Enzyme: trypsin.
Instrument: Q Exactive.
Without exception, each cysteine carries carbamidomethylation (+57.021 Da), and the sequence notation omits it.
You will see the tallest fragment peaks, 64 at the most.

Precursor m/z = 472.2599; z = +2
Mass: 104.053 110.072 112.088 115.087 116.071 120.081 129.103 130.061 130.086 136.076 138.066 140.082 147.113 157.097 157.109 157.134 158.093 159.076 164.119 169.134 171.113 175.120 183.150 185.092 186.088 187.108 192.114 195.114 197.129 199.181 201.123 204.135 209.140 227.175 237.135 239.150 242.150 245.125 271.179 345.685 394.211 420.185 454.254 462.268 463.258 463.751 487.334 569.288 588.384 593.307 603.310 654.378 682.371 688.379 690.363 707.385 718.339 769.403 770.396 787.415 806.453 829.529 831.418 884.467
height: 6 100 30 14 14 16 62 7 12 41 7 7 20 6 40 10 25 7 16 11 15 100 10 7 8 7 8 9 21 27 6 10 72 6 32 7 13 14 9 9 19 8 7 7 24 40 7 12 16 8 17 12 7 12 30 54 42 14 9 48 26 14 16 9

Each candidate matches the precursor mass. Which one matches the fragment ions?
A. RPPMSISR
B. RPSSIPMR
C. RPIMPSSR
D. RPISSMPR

RPPMSISR, option A. Totals of matched b and y ions: 10 for A, 6 for B, 7 for C and 6 for D.

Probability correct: 99%
Explained peaks: 104.053 immonium M, 112.088 immonium R-NH3, 157.109 y1-H2O, 158.093 y1-NH3, 175.120 y1, 237.135 b2-NH3, 245.125 y2-NH3, 345.685 y6^2, 394.211 y7^2, 462.268 y4, 463.258 parent-H2O^2, 463.751 parent-NH3^2, 569.288 b5, 593.307 y5, 654.378 a6, 682.371 b6, 690.363 y6, 769.403 b7, 770.396 y7-NH3, 787.415 y7